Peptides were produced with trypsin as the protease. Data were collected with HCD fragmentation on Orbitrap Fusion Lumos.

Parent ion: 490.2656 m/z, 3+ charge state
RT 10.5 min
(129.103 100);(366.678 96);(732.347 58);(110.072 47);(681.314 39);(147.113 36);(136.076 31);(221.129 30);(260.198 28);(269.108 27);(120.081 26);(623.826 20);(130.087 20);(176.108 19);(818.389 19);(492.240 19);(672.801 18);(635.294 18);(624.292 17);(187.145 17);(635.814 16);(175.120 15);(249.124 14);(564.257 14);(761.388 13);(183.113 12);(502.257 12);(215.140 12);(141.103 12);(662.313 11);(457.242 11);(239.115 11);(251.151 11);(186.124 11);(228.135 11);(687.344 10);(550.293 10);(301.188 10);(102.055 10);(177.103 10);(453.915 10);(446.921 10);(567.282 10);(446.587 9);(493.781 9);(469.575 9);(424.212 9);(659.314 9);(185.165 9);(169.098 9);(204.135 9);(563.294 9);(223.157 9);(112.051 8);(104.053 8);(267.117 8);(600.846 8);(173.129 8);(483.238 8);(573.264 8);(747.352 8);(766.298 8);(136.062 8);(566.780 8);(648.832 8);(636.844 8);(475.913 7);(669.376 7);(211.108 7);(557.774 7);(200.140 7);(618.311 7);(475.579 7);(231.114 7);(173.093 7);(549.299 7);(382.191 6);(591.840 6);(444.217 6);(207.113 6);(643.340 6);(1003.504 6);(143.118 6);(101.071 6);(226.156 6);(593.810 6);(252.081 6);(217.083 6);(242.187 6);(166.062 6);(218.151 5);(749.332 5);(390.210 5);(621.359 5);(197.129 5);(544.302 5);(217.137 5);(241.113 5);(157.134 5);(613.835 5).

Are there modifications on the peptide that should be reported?
None.

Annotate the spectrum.
102.055,imm E
104.053,imm M
110.072,imm H
129.103,y1-H2O
130.087,y1-NH3
147.113,y1
241.113,a2
242.187,y2-H2O
260.198,y2
269.108,b2
382.191,b3
446.587,y11^3
446.921,y11^3 M+1
483.238,b4
493.781,y8^2
544.302,y9^2
591.840,y10-H2O^2
600.846,y10^2
669.376,y11^2

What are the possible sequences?
MHLTPKEEDKLK
P(correct): 99%